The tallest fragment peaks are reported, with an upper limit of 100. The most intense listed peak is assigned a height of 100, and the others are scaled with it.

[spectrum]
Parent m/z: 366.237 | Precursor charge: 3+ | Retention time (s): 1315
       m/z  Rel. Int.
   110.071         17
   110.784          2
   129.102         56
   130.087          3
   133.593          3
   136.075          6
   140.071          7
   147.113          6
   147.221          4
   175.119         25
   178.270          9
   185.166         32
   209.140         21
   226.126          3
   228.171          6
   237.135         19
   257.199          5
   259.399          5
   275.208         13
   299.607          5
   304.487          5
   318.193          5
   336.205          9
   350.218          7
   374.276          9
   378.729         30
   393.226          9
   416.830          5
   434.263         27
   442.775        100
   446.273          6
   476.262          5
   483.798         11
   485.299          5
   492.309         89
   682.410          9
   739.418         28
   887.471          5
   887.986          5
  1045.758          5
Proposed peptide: IVKGPRGTLR
Posterior probability: 99%
Runners-up: none close
Mods: none | Theoretical neutral mass: 1095.6877 Da | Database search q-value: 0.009 | Protein: Large ribosomal subunit protein uL6 (RPL9, P32969) | Neutral mass: 1095.689 Da | Order not shown by the fragments: P5-R6, G7-L9
Fragment ions: 175.119 is y1, 446.273 is y4, 350.218 is y6++, 378.729 is y7++, 442.775 is y8++, 492.309 is y9++, 739.418 is y7-NH3, 434.263 is y8-NH3++, 483.798 is y9-NH3++, 185.166 is a2, 228.171 is internal VK

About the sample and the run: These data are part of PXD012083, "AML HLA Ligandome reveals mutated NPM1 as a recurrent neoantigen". The sample analysed here came from Homo sapiens. Sample conditions: clinical group: acute myeloid leukemia; extract: HLA-bound peptides (immunoprecipitation). Keep in mind that nobody digested this sample with a protease before measuring it. Precursors were fragmented using HCD.